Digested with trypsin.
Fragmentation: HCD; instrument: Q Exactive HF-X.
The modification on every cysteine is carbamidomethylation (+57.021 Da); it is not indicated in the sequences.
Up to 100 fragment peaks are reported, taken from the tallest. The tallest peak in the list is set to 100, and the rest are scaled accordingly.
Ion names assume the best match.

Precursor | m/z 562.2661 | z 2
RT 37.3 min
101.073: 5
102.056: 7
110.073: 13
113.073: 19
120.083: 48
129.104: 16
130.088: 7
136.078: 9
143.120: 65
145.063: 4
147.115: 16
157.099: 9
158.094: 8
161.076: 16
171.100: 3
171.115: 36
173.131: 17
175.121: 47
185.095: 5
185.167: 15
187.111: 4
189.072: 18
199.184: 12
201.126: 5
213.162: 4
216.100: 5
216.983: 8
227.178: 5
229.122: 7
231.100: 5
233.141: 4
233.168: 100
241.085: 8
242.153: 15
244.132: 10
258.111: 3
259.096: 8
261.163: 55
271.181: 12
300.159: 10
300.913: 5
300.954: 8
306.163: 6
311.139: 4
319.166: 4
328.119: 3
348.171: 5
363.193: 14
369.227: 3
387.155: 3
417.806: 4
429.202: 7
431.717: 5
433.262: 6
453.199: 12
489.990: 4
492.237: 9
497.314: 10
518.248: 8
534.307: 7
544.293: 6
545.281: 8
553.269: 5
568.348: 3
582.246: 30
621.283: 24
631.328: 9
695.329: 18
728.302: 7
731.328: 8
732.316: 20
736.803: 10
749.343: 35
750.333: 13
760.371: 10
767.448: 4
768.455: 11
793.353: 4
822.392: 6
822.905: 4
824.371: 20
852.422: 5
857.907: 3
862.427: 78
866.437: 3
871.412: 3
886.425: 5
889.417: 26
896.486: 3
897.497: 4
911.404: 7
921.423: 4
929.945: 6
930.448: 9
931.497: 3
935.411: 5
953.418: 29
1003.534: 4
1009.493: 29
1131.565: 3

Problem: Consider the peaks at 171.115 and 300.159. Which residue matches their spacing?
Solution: Taking the difference yields 129.044, in agreement with glutamate (E), residue mass 129.043.

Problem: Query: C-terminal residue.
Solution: Arginine (R).

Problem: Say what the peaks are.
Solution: 175.121 (y1 +R), 306.163 (y2 +M), 453.199 (y3 +M(+15.99)), 582.246 (y4 +E), 695.329 (y5 +I), 348.171 (y5(2+)), 824.371 (y6 +E), 953.418 (y7 +E), 171.115 (b2 +AV), 300.159 (b3 +E), 429.202 (b4 +E), 158.094 (y1-NH3), 518.248 (y4-CH4SO), 631.328 (y5-CH4SO), 760.371 (y6-CH4SO), 889.417 (y7-CH4SO), 935.411 (y7-H2O), 143.120 (a2), 102.056 (Imm-E)

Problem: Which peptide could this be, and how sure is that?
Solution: AVEEIEM(+15.99)MR (prob. 0.95)
Looks chimeric with: IFIQEESEK/2 at m/z 561.80, with 147.115 (y1), 261.163 (b2), 363.193 (y3), 492.237 (y4), 621.283 (y5), 749.343 (y6), 862.427 (y7), 1009.493 (y8)